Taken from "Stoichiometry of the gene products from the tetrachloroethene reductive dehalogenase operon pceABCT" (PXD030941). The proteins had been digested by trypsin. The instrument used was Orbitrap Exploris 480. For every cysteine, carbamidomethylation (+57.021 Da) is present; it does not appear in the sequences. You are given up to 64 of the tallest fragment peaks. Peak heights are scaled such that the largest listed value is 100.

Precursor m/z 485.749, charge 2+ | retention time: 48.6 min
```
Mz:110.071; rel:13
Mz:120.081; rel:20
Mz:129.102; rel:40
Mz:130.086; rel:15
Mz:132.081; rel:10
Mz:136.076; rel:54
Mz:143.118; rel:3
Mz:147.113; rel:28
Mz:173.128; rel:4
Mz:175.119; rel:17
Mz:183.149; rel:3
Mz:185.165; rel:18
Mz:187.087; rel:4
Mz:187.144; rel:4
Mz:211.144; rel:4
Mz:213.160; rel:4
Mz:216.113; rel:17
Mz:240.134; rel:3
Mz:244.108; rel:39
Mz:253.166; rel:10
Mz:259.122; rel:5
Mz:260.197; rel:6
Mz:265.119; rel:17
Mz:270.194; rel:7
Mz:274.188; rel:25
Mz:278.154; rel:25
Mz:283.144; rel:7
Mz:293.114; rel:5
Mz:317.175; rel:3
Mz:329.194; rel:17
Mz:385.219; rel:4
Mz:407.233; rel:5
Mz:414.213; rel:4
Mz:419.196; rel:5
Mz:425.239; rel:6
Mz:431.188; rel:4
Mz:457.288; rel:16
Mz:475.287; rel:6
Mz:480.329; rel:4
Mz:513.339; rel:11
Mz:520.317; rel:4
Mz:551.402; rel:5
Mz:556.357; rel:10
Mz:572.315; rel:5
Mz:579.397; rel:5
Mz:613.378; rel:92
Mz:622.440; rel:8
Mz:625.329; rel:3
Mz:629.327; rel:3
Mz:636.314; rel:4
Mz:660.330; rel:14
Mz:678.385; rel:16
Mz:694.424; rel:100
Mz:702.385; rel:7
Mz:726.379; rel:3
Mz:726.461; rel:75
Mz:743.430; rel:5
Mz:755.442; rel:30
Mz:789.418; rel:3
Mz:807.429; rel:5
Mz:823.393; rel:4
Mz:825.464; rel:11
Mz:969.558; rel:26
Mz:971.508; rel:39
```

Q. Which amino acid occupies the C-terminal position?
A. K = lysine.

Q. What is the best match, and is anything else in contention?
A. YESAIM(ox)IK
Chance of being right: 0.99

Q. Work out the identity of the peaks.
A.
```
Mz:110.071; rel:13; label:unassigned
Mz:120.081; rel:20; label:unassigned
Mz:129.102; rel:40; label:y1-H2O
Mz:130.086; rel:15; label:y1-NH3
Mz:132.081; rel:10; label:unassigned
Mz:136.076; rel:54; label:Y immonium
Mz:143.118; rel:3; label:unassigned
Mz:147.113; rel:28; label:y1
Mz:173.128; rel:4; label:unassigned
Mz:175.119; rel:17; label:unassigned
Mz:183.149; rel:3; label:unassigned
Mz:185.165; rel:18; label:unassigned
Mz:187.087; rel:4; label:unassigned
Mz:187.144; rel:4; label:unassigned
Mz:211.144; rel:4; label:unassigned
Mz:213.160; rel:4; label:unassigned
Mz:216.113; rel:17; label:unassigned
Mz:240.134; rel:3; label:unassigned
Mz:244.108; rel:39; label:unassigned
Mz:253.166; rel:10; label:unassigned
Mz:259.122; rel:5; label:unassigned
Mz:260.197; rel:6; label:y2
Mz:265.119; rel:17; label:a2
Mz:270.194; rel:7; label:unassigned
Mz:274.188; rel:25; label:unassigned
Mz:278.154; rel:25; label:unassigned
Mz:283.144; rel:7; label:unassigned
Mz:293.114; rel:5; label:b2
Mz:317.175; rel:3; label:unassigned
Mz:329.194; rel:17; label:unassigned
Mz:385.219; rel:4; label:unassigned
Mz:407.233; rel:5; label:y3
Mz:414.213; rel:4; label:unassigned
Mz:419.196; rel:5; label:unassigned
Mz:425.239; rel:6; label:unassigned
Mz:431.188; rel:4; label:unassigned
Mz:457.288; rel:16; label:unassigned
Mz:475.287; rel:6; label:unassigned
Mz:480.329; rel:4; label:unassigned
Mz:513.339; rel:11; label:unassigned
Mz:520.317; rel:4; label:y4
Mz:551.402; rel:5; label:unassigned
Mz:556.357; rel:10; label:unassigned
Mz:572.315; rel:5; label:unassigned
Mz:579.397; rel:5; label:unassigned
Mz:613.378; rel:92; label:unassigned
Mz:622.440; rel:8; label:unassigned
Mz:625.329; rel:3; label:unassigned
Mz:629.327; rel:3; label:unassigned
Mz:636.314; rel:4; label:unassigned
Mz:660.330; rel:14; label:unassigned
Mz:678.385; rel:16; label:y6
Mz:694.424; rel:100; label:unassigned
Mz:702.385; rel:7; label:unassigned
Mz:726.379; rel:3; label:unassigned
Mz:726.461; rel:75; label:unassigned
Mz:743.430; rel:5; label:y7-CH4SO
Mz:755.442; rel:30; label:unassigned
Mz:789.418; rel:3; label:y7-H2O
Mz:807.429; rel:5; label:y7
Mz:823.393; rel:4; label:unassigned
Mz:825.464; rel:11; label:unassigned
Mz:969.558; rel:26; label:unassigned
Mz:971.508; rel:39; label:unassigned
```

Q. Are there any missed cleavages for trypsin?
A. None.

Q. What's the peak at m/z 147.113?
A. The ion observed at m/z 147.113 is y1. It represents the last residue (K), charge 1+.

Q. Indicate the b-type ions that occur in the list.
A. b2.

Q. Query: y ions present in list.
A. y1, y2, y3, y4, y6 and y7.